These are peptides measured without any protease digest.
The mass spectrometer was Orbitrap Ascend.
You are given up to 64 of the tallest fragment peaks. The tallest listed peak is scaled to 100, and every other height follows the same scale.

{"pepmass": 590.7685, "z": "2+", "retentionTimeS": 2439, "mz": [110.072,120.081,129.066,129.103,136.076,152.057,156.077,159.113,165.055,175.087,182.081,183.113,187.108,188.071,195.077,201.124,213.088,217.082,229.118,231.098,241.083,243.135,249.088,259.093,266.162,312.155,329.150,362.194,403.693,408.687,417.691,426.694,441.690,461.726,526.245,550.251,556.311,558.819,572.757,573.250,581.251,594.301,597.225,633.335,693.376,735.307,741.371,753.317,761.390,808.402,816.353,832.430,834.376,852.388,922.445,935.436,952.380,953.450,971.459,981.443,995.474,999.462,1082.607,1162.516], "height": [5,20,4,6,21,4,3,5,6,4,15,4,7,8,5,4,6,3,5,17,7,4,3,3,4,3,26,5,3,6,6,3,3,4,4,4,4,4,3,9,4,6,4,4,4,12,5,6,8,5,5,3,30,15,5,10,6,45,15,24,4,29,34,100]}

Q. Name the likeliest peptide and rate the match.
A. EENDHKVFY
P(correct): 0.99

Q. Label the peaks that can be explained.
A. 110.07 = Imm-H; 120.08 = Imm-F; 136.08 = Imm-Y; 182.08 = y1; 231.10 = a2; 241.08 = b2-H2O; 259.09 = b2; 266.16 = int HK; 329.15 = y2; 417.69 = b7-H2O²⁺; 426.69 = b7²⁺; 461.73 = y7²⁺; 526.25 = y8²⁺; 556.31 = y4; 693.38 = y5; 735.31 = b6-H2O; 753.32 = b6; 808.40 = y6; 834.38 = b7-H2O; 852.39 = b7; 922.45 = y7; 971.46 = a8; 981.44 = b8-H2O; 999.46 = b8

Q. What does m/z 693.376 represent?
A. m/z 693.376 is assigned as y5, that is, the last 5 residues (HKVFY), charge 1+.

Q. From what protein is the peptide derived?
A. Matrix-remodeling-associated protein 5 (MXRA5, Q9NR99), residues 2249 to 2257.

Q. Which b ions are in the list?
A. b2, b6, b7 and b8.

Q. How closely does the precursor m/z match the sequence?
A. Error +2.4 ppm vs. calculated m/z 590.7671.